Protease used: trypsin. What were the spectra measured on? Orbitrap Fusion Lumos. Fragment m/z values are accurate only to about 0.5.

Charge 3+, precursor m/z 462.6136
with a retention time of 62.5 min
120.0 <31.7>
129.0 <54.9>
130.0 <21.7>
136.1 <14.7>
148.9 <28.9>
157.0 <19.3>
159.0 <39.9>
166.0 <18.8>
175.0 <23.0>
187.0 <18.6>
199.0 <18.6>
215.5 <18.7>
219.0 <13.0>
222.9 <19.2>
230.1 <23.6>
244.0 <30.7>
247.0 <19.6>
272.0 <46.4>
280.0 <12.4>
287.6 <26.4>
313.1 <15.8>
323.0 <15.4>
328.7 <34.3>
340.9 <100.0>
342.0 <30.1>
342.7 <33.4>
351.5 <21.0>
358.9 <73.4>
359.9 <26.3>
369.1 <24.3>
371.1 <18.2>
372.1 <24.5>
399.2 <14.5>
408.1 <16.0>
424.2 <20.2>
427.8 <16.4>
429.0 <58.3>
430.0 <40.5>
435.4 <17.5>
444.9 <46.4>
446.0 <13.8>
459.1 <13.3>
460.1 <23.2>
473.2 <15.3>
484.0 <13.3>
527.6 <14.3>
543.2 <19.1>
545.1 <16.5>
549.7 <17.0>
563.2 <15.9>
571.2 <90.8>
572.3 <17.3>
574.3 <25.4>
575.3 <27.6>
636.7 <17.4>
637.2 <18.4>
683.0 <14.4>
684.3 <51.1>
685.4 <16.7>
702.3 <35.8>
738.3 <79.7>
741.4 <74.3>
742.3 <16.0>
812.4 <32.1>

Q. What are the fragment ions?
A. 244.0: y2 +PK; 372.1: y3 +K; 473.2: y4 +T; 574.3: y5 +T; 287.6: y5^2; 323.0: y6^2 +A; 702.3: y7 +G; 351.5: y7^2; 571.2: b5; 684.3: b6 +L; 741.4: b7 +G; 371.1: b7^2; 812.4: b8 +A; 129.0: y1-18; 187.0: b2-18; 342.7: b6^2 or y10^3; 120.0: Imm-F; 572.3: b5 isotope; 685.4: b6 isotope; 742.3: b7 isotope

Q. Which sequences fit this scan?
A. FGRPLLGATTKPK 0.99

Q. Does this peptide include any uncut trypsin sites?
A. No missed cleavages.

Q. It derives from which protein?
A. Ribulose bisphosphate carboxylase large chain, chromosomal (cbbL1, Q0K1E0), residues 168 to 180 (not unique: other genes encoding it, 1).

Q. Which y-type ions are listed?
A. y2, y3, y4, y5, y6 and y7.